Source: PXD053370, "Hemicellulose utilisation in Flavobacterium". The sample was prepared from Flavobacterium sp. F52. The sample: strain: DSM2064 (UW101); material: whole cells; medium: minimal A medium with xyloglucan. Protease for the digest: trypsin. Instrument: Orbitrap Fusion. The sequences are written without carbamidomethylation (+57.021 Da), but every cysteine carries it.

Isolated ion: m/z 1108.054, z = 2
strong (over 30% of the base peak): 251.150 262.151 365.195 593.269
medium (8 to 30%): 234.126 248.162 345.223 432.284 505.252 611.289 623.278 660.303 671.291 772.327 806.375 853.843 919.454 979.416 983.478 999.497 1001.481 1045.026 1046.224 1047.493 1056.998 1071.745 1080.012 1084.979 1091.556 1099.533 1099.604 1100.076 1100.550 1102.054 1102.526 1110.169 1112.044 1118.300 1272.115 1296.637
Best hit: IHNPDLDIEGLLLTMYDSR
Confidence: strong
Mods: none; Formula: C97H155N25O32S; Monoisotopic mass: 2214.0991 Da; Intensity explained: 34%; Backbone bonds with an ion: 6 of 18; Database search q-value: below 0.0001
Annotation: y2+ at 262.15; y5+ at 671.29; y6+ at 772.33; b2+ at 251.15; b3+ at 365.20; b9+ at 1047.49; precursor-NH3++ at 1099.53